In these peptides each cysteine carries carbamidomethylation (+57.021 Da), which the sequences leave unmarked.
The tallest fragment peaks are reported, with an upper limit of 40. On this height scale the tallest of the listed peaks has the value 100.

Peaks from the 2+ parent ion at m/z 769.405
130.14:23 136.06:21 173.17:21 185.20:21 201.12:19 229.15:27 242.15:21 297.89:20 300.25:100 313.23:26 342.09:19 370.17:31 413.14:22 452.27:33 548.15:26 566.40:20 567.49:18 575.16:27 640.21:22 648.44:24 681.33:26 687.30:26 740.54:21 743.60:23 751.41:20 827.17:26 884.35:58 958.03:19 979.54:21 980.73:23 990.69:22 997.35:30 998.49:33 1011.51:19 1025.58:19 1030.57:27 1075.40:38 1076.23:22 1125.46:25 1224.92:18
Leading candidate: DLAIQLGM[Oxidation]LDPAEK[Label:13C(6)15N(2)]
Reliability: 98%
Other contenders: none
Modified residues: oxidation on M8 and a heavy SILAC label on K14
Chemical formula: C60[13C]6H112N14[15N]2O23S
Monoisotopic mass: 1536.7949 Da
Cleavages seen: 7 of 13
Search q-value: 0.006
Order not fixed by the main ion series: D1-L2, M8-D10, P11-K14
Peaks accounted for: 201.12 -> a2; 229.15 -> b2; 300.25 -> b3; 413.14 -> b4; 452.27 -> y4; 827.17 -> y7; 884.35 -> y8; 997.35 -> y9; 1125.46 -> y10

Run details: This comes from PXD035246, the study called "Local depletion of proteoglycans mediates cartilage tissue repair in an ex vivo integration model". Species of origin: Sus scrofa domesticus. Experimental condition: material: articular cartilage explant; medium: SILAC DMEM with 10% dialyzed FBS, heavy arginine and lysine. Proteolysis was carried out with trypsin. Mass spectrometer Orbitrap Fusion Lumos, fragmentation HCD. Low-resolution MS/MS; allow 0.5 m/z on fragment masses.